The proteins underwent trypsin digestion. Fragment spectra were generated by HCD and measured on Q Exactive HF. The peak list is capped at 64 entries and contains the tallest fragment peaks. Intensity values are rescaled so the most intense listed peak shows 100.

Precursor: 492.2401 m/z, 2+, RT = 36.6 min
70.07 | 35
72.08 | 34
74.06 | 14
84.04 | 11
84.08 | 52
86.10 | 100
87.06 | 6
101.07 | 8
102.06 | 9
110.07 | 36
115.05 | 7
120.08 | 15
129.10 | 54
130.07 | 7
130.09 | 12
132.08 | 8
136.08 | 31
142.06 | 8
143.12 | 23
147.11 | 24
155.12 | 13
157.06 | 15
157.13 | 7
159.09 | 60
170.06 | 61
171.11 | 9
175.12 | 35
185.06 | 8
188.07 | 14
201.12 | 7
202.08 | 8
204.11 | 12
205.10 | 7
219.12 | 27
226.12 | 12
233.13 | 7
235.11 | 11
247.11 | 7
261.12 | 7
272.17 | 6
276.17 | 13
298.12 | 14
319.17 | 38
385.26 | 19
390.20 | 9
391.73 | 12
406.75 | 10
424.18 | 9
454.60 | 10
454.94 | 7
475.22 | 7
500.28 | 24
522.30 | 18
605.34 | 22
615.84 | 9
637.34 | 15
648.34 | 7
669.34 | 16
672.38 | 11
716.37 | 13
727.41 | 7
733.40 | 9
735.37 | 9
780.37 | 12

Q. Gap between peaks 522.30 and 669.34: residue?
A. It works out to 147.04, which fits methionine (M) with oxidation (residue mass 147.04).

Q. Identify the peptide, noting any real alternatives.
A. WQM(ox)ALYR, very high

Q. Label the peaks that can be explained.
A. 84.04 is imm Q-NH3, 86.10 is imm L/I, 101.07 is imm Q, 136.08 is imm Y, 159.09 is imm W, 175.12 is y1+, 298.12 is b2-NH3+, 522.30 is y4+, 605.34 is y5-CH4SO+, 669.34 is y5+, 733.40 is y6-CH4SO+, 780.37 is y6-NH3+
Further peaks fit a co-eluting peptide: DKRVDLIHDLPR, charge 3, m/z 492.95; its peaks: 272.17 is y2+, 385.26 is y3+, 500.28 is y4+, 637.34 is y5+, 727.41 is b6+